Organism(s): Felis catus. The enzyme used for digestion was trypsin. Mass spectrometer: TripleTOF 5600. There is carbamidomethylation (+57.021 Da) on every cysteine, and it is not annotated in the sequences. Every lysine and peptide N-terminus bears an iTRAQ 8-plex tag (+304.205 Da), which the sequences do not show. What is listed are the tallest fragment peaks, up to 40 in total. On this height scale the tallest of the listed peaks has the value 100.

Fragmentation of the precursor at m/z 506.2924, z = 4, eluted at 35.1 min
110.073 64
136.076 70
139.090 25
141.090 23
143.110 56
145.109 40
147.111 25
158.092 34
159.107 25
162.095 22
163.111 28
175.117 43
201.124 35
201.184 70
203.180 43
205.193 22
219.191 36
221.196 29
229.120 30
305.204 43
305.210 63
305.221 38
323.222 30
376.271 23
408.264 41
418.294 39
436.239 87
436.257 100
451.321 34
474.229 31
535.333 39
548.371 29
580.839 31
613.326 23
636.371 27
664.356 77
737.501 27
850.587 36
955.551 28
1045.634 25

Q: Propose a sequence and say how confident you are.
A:
* MVEVVDNNLRPK (confidence 0.99)

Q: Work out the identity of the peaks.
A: b1 at 436.257, b3 at 664.356, cleaved tag at 305.210, a1 at 408.264, y1 at 451.321, y7++ at 580.839, y2 at 548.371, a3 at 636.371, y6 at 1045.634

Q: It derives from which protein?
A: Anoctamin (ANO6, A0ABI8AKQ5), residues 919 to 930.

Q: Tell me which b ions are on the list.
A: b1 and b3.

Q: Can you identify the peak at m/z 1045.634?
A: m/z 1045.634 is assigned as y6, that is, the last 6 residues (NNLRPK), charge 1+.